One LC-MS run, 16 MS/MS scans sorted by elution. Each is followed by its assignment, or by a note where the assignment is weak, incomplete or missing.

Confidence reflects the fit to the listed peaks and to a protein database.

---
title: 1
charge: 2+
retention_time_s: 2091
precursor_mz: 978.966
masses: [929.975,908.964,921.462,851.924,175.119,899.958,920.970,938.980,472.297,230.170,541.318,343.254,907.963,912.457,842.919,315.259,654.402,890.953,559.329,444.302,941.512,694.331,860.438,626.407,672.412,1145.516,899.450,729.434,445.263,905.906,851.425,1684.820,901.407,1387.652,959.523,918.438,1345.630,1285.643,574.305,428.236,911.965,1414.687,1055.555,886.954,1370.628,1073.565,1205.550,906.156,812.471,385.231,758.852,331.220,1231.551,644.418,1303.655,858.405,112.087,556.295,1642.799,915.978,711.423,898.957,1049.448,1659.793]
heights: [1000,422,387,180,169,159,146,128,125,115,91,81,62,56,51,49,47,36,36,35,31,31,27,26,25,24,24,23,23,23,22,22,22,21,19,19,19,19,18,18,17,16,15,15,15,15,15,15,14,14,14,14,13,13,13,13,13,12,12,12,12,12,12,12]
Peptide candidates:
* (tmt)-LQ(deam)S(ph)IGTENTEENRR | fairly confident
Chemical formula: C73[13C]4H131N23[15N]O33P
Residues the ladder does not order: S3-I4, G5-E7, N8-E10
Matched peaks:
929.975,p-H3PO4²⁺
175.119,y1
472.297,b2
230.170,tag ion
541.318,b3-H3PO4
343.254,b1
842.919,b13-H3PO4²⁺
315.259,a1
654.402,b4-H3PO4
444.302,a2
941.512,b7-H3PO4
694.331,y12-H3PO4²⁺
445.263,y3
1684.820,b13-H3PO4
901.407,y7-NH3
1387.652,y12-H3PO4
918.438,y7
1285.643,b10-H3PO4
574.305,y4
428.236,y3-NH3
1414.687,b11-H3PO4
1055.555,b8-H3PO4
1205.550,y10
812.471,b6-H3PO4
758.852,y13-H3PO4²⁺
331.220,y2
112.087,imm. R-NH3
556.295,y4-H2O
711.423,b5-H3PO4

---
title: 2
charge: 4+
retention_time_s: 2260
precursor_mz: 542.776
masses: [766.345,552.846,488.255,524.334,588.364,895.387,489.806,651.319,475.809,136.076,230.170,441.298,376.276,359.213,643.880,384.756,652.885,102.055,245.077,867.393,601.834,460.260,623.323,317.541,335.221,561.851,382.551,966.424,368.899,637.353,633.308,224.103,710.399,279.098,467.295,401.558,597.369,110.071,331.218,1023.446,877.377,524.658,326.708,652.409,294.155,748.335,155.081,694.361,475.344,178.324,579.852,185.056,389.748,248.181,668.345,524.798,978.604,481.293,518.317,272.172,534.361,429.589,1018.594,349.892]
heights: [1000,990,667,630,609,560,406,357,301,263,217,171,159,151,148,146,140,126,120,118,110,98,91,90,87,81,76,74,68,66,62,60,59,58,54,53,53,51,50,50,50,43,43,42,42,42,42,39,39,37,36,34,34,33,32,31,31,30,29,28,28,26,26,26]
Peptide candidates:
* (tmt)-QEYDEAGPS(ph)IVHRK(tmt) at M+1 | tentative
Matched peaks:
552.846,y8-H3PO4²⁺
524.334,y7-H3PO4²⁺
588.364,y9-H3PO4²⁺
475.809,y6-H3PO4²⁺
136.076,imm. Y
230.170,tag ion
441.298,y5²⁺
376.276,y1
384.756,y4²⁺
652.885,y10-H3PO4²⁺
102.055,imm. E
245.077,internal-DE
601.834,y8²⁺
335.221,y3²⁺
382.551,y7³⁺
637.353,y9²⁺
633.308,b3-NH3
710.399,y11-H3PO4²⁺
279.098,internal-YD
401.558,y8³⁺
110.071,imm. H
877.377,b5-NH3
326.708,y3-NH3²⁺
652.409,y3-NH3
748.335,b4-NH3
155.081,internal-GP
524.798,y6²⁺

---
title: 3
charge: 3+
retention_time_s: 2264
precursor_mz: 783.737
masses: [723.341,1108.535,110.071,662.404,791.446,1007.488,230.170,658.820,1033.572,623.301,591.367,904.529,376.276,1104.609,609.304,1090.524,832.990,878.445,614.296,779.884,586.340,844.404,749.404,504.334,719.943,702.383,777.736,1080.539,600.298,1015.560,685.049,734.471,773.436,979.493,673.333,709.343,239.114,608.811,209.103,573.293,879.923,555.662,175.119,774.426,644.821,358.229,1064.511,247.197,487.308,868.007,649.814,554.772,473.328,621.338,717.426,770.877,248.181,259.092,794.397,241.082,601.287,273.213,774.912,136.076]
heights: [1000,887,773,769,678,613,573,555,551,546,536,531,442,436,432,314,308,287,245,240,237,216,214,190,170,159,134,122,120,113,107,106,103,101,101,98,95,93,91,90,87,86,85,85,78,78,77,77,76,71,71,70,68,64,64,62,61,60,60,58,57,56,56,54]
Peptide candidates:
* (tmt)-QK(succ)YEETHAELEASQK(tmt) | fairly confident
Chemical formula: C96[13C]8H163N23[15N]2O36
Residues the ladder does not order: none
Matched peaks:
723.341,b9²⁺
1108.535,b6
110.071,imm. H
662.404,y4
791.446,y5
1007.488,b5
230.170,tag ion
658.820,b8²⁺
1033.572,y7
623.301,b7²⁺
591.367,y3
904.529,y6
376.276,y1
1104.609,y8
1090.524,b6-H2O
878.445,b4
614.296,b7-H2O²⁺
779.884,b10²⁺
586.340,b2
844.404,b11²⁺
749.404,b3
504.334,y2
777.736,p-H2O³⁺
1080.539,a6
1015.560,y7-H2O
773.436,y5-H2O
979.493,a5
239.114,internal-TH
209.103,internal-HA
879.923,b12²⁺
774.426,y5-NH3
358.229,b1
487.308,y2-NH3
649.814,b8-H2O²⁺
554.772,b6²⁺
621.338,y9²⁺
770.877,b10-H2O²⁺
259.092,internal-EE
241.082,internal-EE-H2O
136.076,imm. Y

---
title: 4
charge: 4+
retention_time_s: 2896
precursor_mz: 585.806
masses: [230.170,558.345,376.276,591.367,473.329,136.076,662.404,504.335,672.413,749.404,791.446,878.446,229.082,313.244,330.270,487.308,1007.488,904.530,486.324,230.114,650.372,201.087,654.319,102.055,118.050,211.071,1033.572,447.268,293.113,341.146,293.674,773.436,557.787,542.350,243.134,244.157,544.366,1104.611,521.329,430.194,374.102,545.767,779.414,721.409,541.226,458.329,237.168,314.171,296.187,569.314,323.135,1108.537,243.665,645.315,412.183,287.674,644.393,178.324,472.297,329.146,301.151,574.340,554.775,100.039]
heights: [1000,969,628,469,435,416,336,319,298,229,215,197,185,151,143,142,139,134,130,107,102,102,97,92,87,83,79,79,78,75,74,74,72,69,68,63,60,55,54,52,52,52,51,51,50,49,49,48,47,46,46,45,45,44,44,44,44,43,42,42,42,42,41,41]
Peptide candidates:
* (tmt)-QK(succ)YEETQAELEASQK(tmt) | fairly confident
Chemical formula: C95[13C]8H164N22[15N]2O37
Taxon: Mus musculus
Residues the ladder does not order: Q1-K2
Matched peaks:
230.170,tag ion
558.345,a2
376.276,y1
591.367,y3
136.076,imm. Y
662.404,y4
504.335,y2
749.404,b3
791.446,y5
878.446,b4
487.308,y2-NH3
1007.488,b5
904.530,y6
486.324,y2-H2O
230.114,internal-TQ
201.087,internal-AE
654.319,b8²⁺
102.055,imm. E
1033.572,y7
293.113,internal-YE
293.674,b2²⁺
773.436,y5-H2O
243.134,internal-EL
244.157,y2-NH3²⁺
1104.611,y8
430.194,internal-ETQA
545.767,b6-H2O²⁺
721.409,a3
314.171,internal-AEL
296.187,y3²⁺
569.314,b2-NH3
1108.537,b6
645.315,b8-H2O²⁺
287.674,y3-NH3²⁺
644.393,y4-H2O
329.146,internal-QAE
301.151,internal-TQA
574.340,y3-NH3
554.775,b6²⁺

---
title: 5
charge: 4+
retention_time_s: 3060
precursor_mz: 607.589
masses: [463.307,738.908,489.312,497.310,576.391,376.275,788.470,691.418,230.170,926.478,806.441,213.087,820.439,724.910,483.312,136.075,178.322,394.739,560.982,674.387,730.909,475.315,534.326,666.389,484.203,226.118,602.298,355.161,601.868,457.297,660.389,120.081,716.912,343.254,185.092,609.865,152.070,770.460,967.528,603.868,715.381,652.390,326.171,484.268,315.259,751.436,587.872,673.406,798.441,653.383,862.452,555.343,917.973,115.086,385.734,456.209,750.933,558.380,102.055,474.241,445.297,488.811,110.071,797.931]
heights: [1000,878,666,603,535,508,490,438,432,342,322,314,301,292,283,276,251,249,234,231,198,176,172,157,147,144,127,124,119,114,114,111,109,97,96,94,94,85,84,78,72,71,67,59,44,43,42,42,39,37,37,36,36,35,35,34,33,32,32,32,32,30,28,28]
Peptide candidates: no peptide assigned

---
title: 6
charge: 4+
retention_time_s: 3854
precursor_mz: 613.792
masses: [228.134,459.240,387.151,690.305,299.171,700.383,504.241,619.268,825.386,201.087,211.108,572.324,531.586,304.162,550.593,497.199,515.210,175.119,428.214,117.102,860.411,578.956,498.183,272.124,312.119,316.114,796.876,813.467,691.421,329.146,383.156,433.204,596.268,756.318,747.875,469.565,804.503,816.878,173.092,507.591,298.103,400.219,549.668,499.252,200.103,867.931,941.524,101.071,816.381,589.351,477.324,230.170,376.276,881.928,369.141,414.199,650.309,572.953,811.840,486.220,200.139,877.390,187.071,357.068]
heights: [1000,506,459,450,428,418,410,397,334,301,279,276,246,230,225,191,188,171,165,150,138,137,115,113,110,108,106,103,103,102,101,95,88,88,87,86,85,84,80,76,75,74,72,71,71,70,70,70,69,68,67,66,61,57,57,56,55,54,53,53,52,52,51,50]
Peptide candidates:
* (tmt)-NDLQLQVQAEADGLADAEER with a calcium ion in place of two protons (+37.947 Da); the site is not settled | fairly confident
Taxon: Mus musculus
Matched peaks:
459.240,b2
387.151,internal-ADAE
690.305,y6
299.171,internal-VQA
700.383,b4
504.241,y4
619.268,y5
572.324,b3
304.162,y2
175.119,y1
860.411,y8
316.114,internal-DAE
813.467,b5
433.204,y3
756.318,y14²⁺
298.103,internal-DAE-H2O
941.524,b6
101.071,imm. Q
230.170,tag ion
811.840,y15-NH3²⁺

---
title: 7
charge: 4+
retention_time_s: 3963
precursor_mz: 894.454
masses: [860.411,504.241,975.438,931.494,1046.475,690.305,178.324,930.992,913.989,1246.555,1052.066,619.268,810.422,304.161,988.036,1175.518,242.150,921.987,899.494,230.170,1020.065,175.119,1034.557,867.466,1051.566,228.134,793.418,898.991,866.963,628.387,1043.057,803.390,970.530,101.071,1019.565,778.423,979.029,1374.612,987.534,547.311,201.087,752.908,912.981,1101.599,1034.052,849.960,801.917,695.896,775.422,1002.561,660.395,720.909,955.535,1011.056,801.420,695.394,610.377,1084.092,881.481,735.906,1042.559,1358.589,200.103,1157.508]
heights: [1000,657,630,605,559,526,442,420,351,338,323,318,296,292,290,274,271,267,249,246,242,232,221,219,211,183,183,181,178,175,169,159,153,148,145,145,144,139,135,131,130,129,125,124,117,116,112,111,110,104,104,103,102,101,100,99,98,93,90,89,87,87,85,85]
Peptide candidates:
* (tmt)-MVALMQ(deam)EK(tmt)NDLQLQVQAEADGLADAEER | leaning
* (tmt)-MVALMQEK(tmt)N(deam)DLQLQVQAEADGLADAEER | doubtful
Taxon: Mus musculus
Matched peaks, assuming the first:
860.411,y8
504.241,y4
975.438,y9
1046.475,y10
690.305,y6
1246.555,y12
1052.066,b14²⁺+i
619.268,y5
304.161,y2
988.036,b13²⁺+i
1175.518,y11
242.150,internal-LQ
230.170,tag ion
175.119,y1
1051.566,b14²⁺
228.134,internal-QV
1043.057,b14-NH3²⁺
803.390,y7
101.071,imm. Q
979.029,b13-NH3²⁺
1374.612,y13
987.534,b13²⁺
201.087,internal-AE
801.917,b10-NH3²⁺
695.896,b8²⁺
801.420,b10-H2O²⁺
1042.559,b14-H2O²⁺
200.103,internal-QA
1157.508,y11-H2O

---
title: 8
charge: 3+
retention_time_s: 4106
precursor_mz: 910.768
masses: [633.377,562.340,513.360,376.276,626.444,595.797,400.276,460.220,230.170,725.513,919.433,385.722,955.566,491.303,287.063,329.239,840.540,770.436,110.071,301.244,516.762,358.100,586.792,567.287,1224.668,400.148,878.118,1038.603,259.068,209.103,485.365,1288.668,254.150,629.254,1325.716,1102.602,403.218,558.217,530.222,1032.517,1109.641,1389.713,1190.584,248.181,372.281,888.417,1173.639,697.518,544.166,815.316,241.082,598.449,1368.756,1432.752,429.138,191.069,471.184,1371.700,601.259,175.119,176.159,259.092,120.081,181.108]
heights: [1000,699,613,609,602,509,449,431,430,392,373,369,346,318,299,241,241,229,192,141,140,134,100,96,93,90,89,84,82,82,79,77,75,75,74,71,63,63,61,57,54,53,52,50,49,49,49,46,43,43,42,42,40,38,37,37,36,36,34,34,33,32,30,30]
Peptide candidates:
* (tmt)-VAILVDDM(ox)ADTC(mmts)GTIC(mmts)HAADK(tmt) at M+2 | confident
Chemical formula: C107[13C]8H192N26[15N]2O37S5
Residues the ladder does not order: none
Matched peaks:
633.377,y4
562.340,y3
513.360,b3
376.276,y1
626.444,b4
595.797,y9²⁺
400.276,b2
460.220,y6²⁺
230.170,tag ion
725.513,b5
919.433,y6
385.722,y5²⁺
955.566,b7
491.303,y2
287.063,internal-C(mmts)H
329.239,b1
840.540,b6
770.436,y5
110.071,imm. H
301.244,a1
516.762,y7²⁺
358.100,internal-C(mmts)HA
586.792,y9-H2O²⁺
567.287,y8²⁺
1224.668,b10-CH4SO
400.148,internal-IC(mmts)H
1038.603,b8-CH4SO
259.068,internal-C(mmts)H-CO
209.103,internal-HA
485.365,a3
1288.668,b10
1325.716,b11-CH4SO
1102.602,b8
1032.517,y7
1109.641,b9-CH4SO
1389.713,b11
1190.584,y9
372.281,a2
1173.639,b9
697.518,a5
598.449,a4
429.138,internal-C(mmts)HAA
471.184,internal-IC(mmts)HA
1371.700,b11-H2O
181.108,internal-HA-CO

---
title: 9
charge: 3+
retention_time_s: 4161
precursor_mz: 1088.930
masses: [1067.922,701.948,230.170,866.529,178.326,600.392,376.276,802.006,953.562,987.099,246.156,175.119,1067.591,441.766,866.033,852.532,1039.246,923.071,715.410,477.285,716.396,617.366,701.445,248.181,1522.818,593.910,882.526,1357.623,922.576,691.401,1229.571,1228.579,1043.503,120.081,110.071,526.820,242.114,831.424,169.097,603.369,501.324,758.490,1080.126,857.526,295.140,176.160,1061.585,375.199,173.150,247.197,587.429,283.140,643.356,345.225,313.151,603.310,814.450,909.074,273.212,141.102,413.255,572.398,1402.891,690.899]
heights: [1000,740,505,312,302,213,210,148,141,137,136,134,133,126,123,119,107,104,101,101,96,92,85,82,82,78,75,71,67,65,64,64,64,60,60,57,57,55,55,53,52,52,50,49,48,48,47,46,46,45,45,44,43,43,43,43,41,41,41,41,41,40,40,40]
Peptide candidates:
* (tmt)-K(tmt)K(tmt)LETDISQIQGEM(ox)EDIVQ(deam)EAR | tentative
* (tmt)-K(tmt)K(tmt)LETDISQ(deam)IQGEM(ox)EDIVQEAR | doubtful
* (tmt)-K(tmt)K(tmt)LETDISQIQ(deam)GEM(ox)EDIVQEAR | doubtful
Matched peaks, assuming the first:
701.948,b6²⁺
230.170,tag ion
600.392,internal-K(tmt)LE
802.006,b8²⁺
246.156,y2
175.119,y1
1067.591,p-CH4SO³⁺
866.033,b9²⁺
923.071,b10²⁺+i
716.396,y6
701.445,internal-K(tmt)LET
593.910,b4²⁺
1357.623,y12-CH4SO
922.576,b10²⁺
1229.571,y11-CH4SO
1043.503,y9-CH4SO
831.424,y7
758.490,b7²⁺
857.526,b9-NH3²⁺
375.199,y3
587.429,b1
603.310,y5
1402.891,b6

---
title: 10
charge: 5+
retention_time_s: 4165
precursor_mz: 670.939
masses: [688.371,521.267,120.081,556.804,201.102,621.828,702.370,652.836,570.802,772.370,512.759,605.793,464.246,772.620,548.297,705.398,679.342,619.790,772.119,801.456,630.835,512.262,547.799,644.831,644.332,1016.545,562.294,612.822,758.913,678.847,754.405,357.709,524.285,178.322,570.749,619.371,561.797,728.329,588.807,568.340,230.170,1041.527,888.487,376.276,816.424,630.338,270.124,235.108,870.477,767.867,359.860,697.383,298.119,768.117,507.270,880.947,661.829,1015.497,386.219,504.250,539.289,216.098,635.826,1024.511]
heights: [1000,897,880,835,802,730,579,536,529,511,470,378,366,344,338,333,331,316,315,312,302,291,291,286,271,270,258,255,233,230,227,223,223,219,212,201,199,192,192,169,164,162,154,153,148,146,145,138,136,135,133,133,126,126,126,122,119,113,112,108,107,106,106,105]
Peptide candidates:
* (tmt)-LETDISQIQGEM(ox)EDIVQEARN(deam)AEEK(tmt) | fairly confident
Chemical formula: C134[13C]8H234N34[15N]2O54S
Residues the ladder does not order: L1-D4, I8-M12, A19-N21, A22-E24
Matched peaks:
688.371,b4
702.370,y10²⁺
652.836,y9²⁺
705.398,y4
801.456,b5
1016.545,b7
758.913,y11²⁺
524.285,y7²⁺
588.807,y8²⁺
230.170,tag ion
888.487,b6
376.276,y1
816.424,y12²⁺
870.477,b6-H2O
880.947,y13²⁺

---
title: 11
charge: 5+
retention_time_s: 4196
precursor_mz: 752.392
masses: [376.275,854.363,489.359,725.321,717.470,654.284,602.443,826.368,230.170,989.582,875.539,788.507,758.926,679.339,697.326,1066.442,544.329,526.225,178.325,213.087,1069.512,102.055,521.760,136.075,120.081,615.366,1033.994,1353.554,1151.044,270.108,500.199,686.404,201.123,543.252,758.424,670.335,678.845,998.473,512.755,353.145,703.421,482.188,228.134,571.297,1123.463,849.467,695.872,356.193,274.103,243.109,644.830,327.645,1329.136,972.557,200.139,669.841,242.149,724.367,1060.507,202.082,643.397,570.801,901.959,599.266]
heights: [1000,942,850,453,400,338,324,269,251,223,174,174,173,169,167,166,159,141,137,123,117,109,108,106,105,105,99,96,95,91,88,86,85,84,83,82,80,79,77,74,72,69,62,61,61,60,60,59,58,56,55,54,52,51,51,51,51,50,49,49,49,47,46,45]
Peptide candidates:
* (tmt)-EEQAEPDGTEVADK(tmt)AAYLQNLNSADLLK(tmt), carrying a potassium ion in place of a proton (+37.956 Da) at an undetermined site | fairly confident
Taxon: Mus musculus
Matched peaks:
376.275,y1
854.363,b5
489.359,y2
725.321,b4
717.470,y4
602.443,y3
230.170,tag ion
989.582,y7
875.539,y6
788.507,y5
1066.442,b7
544.329,internal-ADK(tmt)
213.087,internal-PD
1069.512,b16²⁺
102.055,imm. E
136.075,imm. Y
615.366,internal-ADK(tmt)A
1033.994,b15²⁺
1353.554,b10
1151.044,b17²⁺
270.108,internal-PDG
500.199,internal-PDGTE
998.473,b14²⁺
228.134,internal-NL
1123.463,b8
356.193,internal-LQN
274.103,internal-DGT
243.109,internal-QN
972.557,y7-NH3
200.139,internal-NL-CO
242.149,internal-LQ
1060.507,b16-H2O²⁺
202.082,internal-NS
643.397,internal-VADK(tmt)
599.266,internal-PDGTEV

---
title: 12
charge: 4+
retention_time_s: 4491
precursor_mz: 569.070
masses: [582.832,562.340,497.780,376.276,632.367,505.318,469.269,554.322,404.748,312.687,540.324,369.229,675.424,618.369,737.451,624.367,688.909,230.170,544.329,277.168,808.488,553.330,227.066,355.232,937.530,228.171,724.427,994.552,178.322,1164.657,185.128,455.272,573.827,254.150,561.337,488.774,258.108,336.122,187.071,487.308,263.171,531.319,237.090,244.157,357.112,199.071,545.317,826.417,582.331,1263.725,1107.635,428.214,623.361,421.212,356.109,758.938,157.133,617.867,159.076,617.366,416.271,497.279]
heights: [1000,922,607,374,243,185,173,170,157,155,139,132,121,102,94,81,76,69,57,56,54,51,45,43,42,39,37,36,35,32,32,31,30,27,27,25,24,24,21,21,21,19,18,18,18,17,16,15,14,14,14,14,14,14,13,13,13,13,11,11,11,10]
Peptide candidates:
* (tmt)-VSHALAEGLGVIAC(mmts)IGEK(tmt) at M+2 | confident
Chemical formula: C94[13C]8H173N23[15N]2O28S2
Taxon: Mus musculus
Residues the ladder does not order: V1-S2
Matched peaks:
582.832,b10²⁺
562.340,y3
497.780,b8²⁺
376.276,y1
632.367,b11²⁺
505.318,y2
469.269,b7²⁺
554.322,b9²⁺
404.748,b6²⁺
312.687,b4²⁺
369.229,b5²⁺
675.424,y4
737.451,b5
624.367,b4
688.909,b12²⁺
230.170,tag ion
544.329,y3-H2O
277.168,b3²⁺
808.488,b6
553.330,b3
937.530,b7
724.427,b13²⁺
994.552,b8
1164.657,b10
185.128,internal-AL
573.827,b10-H2O²⁺
488.774,b8-H2O²⁺
258.108,internal-AEG
187.071,internal-EG
487.308,y2-H2O
244.157,y2-H2O²⁺
545.317,y3-NH3
1263.725,b11
1107.635,b9
623.361,b11-H2O²⁺
157.133,internal-AL-CO
159.076,internal-EG-CO
416.271,b2

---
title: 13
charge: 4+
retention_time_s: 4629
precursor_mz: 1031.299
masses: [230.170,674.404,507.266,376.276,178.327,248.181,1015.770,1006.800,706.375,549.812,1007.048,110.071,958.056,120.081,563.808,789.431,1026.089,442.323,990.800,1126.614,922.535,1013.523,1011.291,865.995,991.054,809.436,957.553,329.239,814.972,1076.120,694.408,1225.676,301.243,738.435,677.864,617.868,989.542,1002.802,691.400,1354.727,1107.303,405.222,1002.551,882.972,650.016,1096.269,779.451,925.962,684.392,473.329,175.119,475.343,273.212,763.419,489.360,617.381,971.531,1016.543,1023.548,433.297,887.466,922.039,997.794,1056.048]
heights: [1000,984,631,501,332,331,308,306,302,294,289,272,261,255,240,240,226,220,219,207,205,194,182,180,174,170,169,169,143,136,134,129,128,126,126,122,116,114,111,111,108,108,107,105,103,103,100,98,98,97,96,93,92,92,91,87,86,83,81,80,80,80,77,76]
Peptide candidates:
* (tmt)-VIHDN(deam)FGIVEGLM(ox)TTVHAITAT(ph)QK(tmt)TVDGPSGK(tmt) at M+1 | fairly confident
Chemical formula: C170[13C]12H298N42[15N]3O58PS
Residues the ladder does not order: H3-D4, F6-G7, L12-K24, T25-V26, P29-S30
Matched peaks:
230.170,tag ion
674.404,y5
507.266,b7²⁺
376.276,y1
706.375,b11²⁺
110.071,imm. H
958.056,y15-H3PO4²⁺+i
120.081,imm. F
563.808,b8²⁺
789.431,y6
1026.089,y16-H3PO4²⁺
442.323,b2
1126.614,b8
922.535,y14-H3PO4²⁺+i
1013.523,b7
809.436,b5
957.553,y15-H3PO4²⁺
329.239,b1
814.972,y12-H3PO4²⁺
694.408,b4
1225.676,b9
301.243,a1
677.864,b10²⁺
989.542,y8
1354.727,b10
405.222,b5²⁺
779.451,y11-H3PO4²⁺
617.381,y4
971.531,y8-H2O
433.297,y2
922.039,y14-H3PO4²⁺

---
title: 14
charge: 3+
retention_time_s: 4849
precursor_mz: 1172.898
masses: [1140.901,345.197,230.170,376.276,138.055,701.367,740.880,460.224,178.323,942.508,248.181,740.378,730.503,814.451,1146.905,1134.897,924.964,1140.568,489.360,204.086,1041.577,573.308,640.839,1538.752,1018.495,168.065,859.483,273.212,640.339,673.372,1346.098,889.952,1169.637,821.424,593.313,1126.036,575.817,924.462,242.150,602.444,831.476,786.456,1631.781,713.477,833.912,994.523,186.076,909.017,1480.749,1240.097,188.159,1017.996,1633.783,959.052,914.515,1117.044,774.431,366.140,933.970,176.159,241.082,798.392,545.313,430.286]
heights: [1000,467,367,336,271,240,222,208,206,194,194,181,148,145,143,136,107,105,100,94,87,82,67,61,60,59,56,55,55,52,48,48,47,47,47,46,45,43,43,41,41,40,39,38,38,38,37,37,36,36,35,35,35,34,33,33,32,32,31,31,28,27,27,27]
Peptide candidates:
* (tmt)-N(deam)DLQLQVQS(ph)EADSLADAEERC(mmts)DQLIK(tmt) | fairly confident
Chemical formula: C137[13C]8H241N36[15N]2O56PS2
Taxon: Mus musculus
Residues the ladder does not order: S9-S13, L14-D16, A17-E18, C21-D22
Matched peaks:
345.197,b1
230.170,tag ion
376.276,y1
701.367,b4
740.880,y10²⁺+i
460.224,b2
942.508,b6
740.378,y10²⁺
730.503,y4
814.451,b5
489.360,y2
1041.577,b7
573.308,b3
640.839,y8²⁺+i
1018.495,y16-NH3²⁺+i
640.339,y8²⁺
673.372,a4
889.952,y13²⁺
1169.637,b8
575.817,y7²⁺
924.462,y14-H2O²⁺
242.150,internal-LQ
602.444,y3
786.456,a5
713.477,y4-NH3
994.523,y6
1017.996,y16-NH3²⁺
914.515,a6
545.313,a3

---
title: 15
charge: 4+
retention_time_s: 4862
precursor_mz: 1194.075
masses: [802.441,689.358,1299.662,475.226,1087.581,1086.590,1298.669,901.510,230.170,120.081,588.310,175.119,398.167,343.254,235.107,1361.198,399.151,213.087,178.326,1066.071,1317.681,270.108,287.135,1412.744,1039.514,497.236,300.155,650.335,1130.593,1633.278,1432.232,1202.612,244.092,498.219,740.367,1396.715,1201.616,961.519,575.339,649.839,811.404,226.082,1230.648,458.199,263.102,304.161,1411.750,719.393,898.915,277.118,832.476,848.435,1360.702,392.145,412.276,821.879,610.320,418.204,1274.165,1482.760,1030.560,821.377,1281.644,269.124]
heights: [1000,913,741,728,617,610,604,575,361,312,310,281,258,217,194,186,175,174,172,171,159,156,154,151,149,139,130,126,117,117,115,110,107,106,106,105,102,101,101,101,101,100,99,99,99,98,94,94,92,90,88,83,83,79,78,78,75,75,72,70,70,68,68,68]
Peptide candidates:
* (tmt)-LC(mmts)YVALDFEN(deam)EM(ox)ATAASSSSLEK(tmt)SYELPDGQVITIGNER at M+1 | tentative
* (tmt)-LC(mmts)YVALDFENEM(ox)ATAASSSSLEK(tmt)SYELPDGQVITIGNER at M+2 | doubtful
Matched peaks, assuming the first:
802.441,y7
689.358,y6
1299.662,y12+i
475.226,y4
1086.590,y10
1298.669,y12
901.510,y8
230.170,tag ion
120.081,imm. F
588.310,y5
175.119,y1
398.167,internal-PDGQ
343.254,b1
235.107,internal-DF-CO
1361.198,y23-NH3²⁺
213.087,internal-PD
1066.071,y17-NH3²⁺
1317.681,y22-NH3²⁺
270.108,internal-PDG
287.135,y2-NH3
1412.744,y13+i
497.236,internal-PDGQV
300.155,internal-ALD
650.335,y12²⁺+i
1130.593,y18-NH3²⁺
1432.232,y25-NH3²⁺
1202.612,y11+i
244.092,internal-NE
1396.715,y24-NH3²⁺
1201.616,y11
649.839,y12²⁺
226.082,internal-NE-H2O
1230.648,y20-NH3²⁺
458.199,y4-NH3
263.102,internal-DF
304.161,y2
1411.750,y13
277.118,internal-FE
1360.702,y23-H2O²⁺
392.145,internal-DFE
610.320,internal-PDGQVI
418.204,y3
1274.165,y21-NH3²⁺
1482.760,y26-NH3²⁺
1281.644,y12-NH3

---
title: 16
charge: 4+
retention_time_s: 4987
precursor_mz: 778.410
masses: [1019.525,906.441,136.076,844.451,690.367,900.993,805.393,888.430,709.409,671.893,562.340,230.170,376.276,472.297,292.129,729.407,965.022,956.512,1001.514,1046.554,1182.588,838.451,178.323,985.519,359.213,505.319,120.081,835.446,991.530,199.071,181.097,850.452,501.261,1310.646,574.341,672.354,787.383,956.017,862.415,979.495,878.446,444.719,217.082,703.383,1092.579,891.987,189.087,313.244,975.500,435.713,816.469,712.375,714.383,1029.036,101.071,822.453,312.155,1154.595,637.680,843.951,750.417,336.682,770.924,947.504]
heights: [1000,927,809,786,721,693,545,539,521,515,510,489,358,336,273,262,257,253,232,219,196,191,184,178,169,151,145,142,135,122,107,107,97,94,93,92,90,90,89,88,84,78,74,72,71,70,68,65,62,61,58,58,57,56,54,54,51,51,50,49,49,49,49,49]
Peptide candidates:
* (tmt)-ELW(diox)DTLYQLETDK(tmt)FEFGEK(tmt) | fairly confident
Chemical formula: C135[13C]12H219N26[15N]3O44
Taxon: Mus musculus
Residues the ladder does not order: E10-T11
Matched peaks:
1019.525,b6
906.441,b5
136.076,imm. Y
844.451,y10²⁺
690.367,b3
900.993,y11²⁺
805.393,b4
888.430,b5-H2O
709.409,y4
671.893,y7²⁺
562.340,y3
230.170,tag ion
376.276,y1
472.297,b2
292.129,internal-YQ
729.407,y8²⁺
965.022,y12²⁺
956.512,y12-NH3²⁺
1001.514,b6-H2O
1046.554,y13²⁺
1182.588,b7
838.451,y5
985.519,y6
359.213,b1
505.319,y2
120.081,imm. F
835.446,y10-H2O²⁺
991.530,a6
199.071,internal-DT-H2O
1310.646,b8
574.341,internal-TDK(tmt)
672.354,b3-H2O
787.383,b4-H2O
956.017,y12-H2O²⁺
878.446,a5
217.082,internal-DT
703.383,internal-ETDK(tmt)
891.987,y11-H2O²⁺
189.087,internal-DT-CO
101.071,imm. Q
1154.595,a7
770.924,y9-H2O²⁺

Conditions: Sample origin: Mus musculus. Tissue proteins extracted, trypsin digested, TMT 10-plex labeled and pooled; acetyl-lysine immunoaffinity enrichment, then TiO2 phosphopeptide enrichment of flow-through; 2D nanoLC-MS/MS on Dionex UltiMate 3000 with Orbitrap Fusion Lumos, MS2 quantification. Protease used: trypsin. Instrument: Orbitrap Fusion Lumos.